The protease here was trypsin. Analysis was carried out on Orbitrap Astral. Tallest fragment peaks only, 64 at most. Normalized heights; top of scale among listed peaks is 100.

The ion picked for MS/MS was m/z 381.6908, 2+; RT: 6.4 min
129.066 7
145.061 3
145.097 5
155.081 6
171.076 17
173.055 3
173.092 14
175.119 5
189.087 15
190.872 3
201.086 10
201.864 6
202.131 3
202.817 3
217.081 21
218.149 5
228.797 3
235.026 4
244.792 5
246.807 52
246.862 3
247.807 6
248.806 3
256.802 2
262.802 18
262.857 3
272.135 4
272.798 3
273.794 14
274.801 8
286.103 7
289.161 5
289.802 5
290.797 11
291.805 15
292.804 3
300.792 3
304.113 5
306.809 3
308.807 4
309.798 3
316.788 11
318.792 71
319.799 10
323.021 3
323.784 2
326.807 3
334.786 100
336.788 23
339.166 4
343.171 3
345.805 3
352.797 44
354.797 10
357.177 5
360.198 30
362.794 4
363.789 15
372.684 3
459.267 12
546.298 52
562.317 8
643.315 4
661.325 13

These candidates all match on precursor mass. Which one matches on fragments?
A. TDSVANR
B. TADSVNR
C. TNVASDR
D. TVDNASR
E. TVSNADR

A. Counting the matched b and y ions gives 8 for A, 4 for B, 2 for C, 2 for D and 2 for E.

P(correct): 0.99
Assignments: y1 175.119, y2 289.161, y3 360.198, y4 459.267, y5 546.298, y6 661.325, b2 217.081, b3 304.113, y2-NH3 272.135, y3-NH3 343.171, y6-H2O 643.315, b3-H2O 286.103, a2 189.087, precursor-H2O++ 372.684